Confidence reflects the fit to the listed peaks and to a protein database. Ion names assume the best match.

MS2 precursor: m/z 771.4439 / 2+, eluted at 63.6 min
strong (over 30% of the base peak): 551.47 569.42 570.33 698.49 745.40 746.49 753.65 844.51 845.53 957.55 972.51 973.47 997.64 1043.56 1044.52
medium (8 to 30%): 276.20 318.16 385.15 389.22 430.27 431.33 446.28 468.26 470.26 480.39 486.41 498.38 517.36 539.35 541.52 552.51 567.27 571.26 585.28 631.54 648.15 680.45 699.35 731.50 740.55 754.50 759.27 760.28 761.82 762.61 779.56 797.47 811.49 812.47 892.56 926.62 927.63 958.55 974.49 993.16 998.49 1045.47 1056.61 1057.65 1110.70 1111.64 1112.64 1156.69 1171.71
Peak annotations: y2 276.20 | y3 389.22 | y4 446.28 | y5 517.36 | y7 745.40 | y8 844.51 | y9 957.55 | y10 1056.61 | y11 1171.71 | b5 486.41 | b6 585.28 | b7 698.49 | b8 797.47 | b5-18 468.26 | b6-18 567.27 | b7-18 680.45 | b8-18 779.56 | y7 M+1 746.49 | y8 M+1 845.53 | y9 M+1 958.55 | y10 M+1 1057.65
ID: VGTIDVLVNNAGITR
Probability: 99%
Alternative assignments: none in contention
Modifications: none; Chemical formula: C66H116N20O22; Precursor error: +10.3 ppm; Share of listed intensity explained: 37%

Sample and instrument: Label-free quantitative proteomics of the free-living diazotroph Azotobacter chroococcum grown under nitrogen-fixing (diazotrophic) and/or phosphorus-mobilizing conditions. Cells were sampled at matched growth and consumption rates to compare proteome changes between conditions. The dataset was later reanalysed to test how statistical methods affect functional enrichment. The sample: organism: Azotobacter chroococcum; strain: NCIMB 8003; material: cells. Enzyme: trypsin. Spectra from Orbitrap Fusion, fragmentation method CID. Low-resolution MS/MS; allow 0.5 m/z on fragment masses.